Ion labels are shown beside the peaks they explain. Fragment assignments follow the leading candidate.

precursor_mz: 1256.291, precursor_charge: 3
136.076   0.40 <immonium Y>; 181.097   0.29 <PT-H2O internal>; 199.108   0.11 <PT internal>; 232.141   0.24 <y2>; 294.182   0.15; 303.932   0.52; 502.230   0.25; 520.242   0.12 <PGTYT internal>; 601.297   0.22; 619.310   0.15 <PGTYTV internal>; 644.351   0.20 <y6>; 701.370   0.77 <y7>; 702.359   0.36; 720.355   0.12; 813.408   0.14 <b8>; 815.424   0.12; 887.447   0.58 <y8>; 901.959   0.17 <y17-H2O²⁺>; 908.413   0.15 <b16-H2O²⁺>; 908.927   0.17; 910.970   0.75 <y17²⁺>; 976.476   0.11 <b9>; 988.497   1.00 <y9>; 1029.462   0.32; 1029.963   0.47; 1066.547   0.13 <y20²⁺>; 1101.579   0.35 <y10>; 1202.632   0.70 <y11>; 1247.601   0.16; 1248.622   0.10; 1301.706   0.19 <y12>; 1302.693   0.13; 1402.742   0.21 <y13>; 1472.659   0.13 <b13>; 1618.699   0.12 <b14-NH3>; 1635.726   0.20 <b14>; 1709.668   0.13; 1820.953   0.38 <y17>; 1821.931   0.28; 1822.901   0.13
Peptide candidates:
#1 QKDLGDGVYGFEYYPTIPGTYTVTITWGGQNIGR, 0.90
Calculated mass: 3765.8315 Da
Cleavages seen: 14 of 33
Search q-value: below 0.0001
From protein: Filamin-A (Flna, Q8BTM8)
Residues: 530-563
Observed mass: 3765.851 Da
Order taken from the database: Q1-V8, G10-Y13, P15-I17, P18-Y21, G29-I32, G33-R34

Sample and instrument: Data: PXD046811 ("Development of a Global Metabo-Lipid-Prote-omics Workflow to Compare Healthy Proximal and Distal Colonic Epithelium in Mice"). The origin of the sample is Mus musculus. Experimental condition: genotype: wild type; health: healthy. Cleavage enzyme: trypsin. The instrument was Q Exactive HF-X, and the fragmentation method was HCD.